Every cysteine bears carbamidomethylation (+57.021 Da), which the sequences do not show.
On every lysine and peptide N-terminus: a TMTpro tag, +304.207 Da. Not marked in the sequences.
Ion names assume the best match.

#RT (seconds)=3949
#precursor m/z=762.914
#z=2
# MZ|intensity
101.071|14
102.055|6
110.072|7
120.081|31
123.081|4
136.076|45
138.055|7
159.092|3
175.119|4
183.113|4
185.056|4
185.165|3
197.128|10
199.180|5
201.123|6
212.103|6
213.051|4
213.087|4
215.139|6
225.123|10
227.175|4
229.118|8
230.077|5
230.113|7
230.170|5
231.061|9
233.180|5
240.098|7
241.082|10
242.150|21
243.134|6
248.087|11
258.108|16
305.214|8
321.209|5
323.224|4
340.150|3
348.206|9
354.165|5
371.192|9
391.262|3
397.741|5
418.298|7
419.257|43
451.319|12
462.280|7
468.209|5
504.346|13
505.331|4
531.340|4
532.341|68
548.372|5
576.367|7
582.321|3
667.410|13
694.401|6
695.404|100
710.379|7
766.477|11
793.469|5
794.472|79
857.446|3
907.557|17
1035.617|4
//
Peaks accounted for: [(248.087, "y2"), (419.257, "b1"), (532.341, "b2"), (695.404, "b3"), (794.472, "b4"), (907.557, "b5"), (1035.617, "b6"), (230.077, "y2-H2O"), (231.061, "y2-NH3"), (391.262, "a1"), (504.346, "a2"), (667.410, "a3"), (766.477, "a4"), (201.123, "int. LD-CO"), (215.139, "int. EL-CO"), (225.123, "int. EL-H2O"), (229.118, "int. LD"), (230.113, "int. QE-CO"), (240.098, "int. QE-H2O"), (242.150, "int. LQ"), (243.134, "int. EL"), (258.108, "int. QE"), (371.192, "int. LQE"), (101.071, "imm Q"), (102.055, "imm E"), (136.076, "imm Y"), (305.214, "cleaved tag")]
Putative IDs:
1. NIYVLQELDN (prob. 99%)
Modifications: only the fixed ones
Molecular formula: C62[13C]7H110N14[15N]2O22
Share of listed intensity explained: 70%
Cleavages seen: 7 of 9
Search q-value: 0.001
From protein: X-ray repair cross-complementing protein 6 (XRCC6, P12956)
Position in protein: 101-110
Species: Homo sapiens
Measured neutral mass: 1523.813 Da
Peptide ends: one end was not made by the enzyme
Order taken from the database: E7-L8, D9-N10

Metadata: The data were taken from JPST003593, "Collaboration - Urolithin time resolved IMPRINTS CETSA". Sample source (organism): Homo sapiens. Sample conditions: strain: HEK293; material: cells; fraction: 8. Digestion enzyme: trypsin. Acquired on Q Exactive with HCD.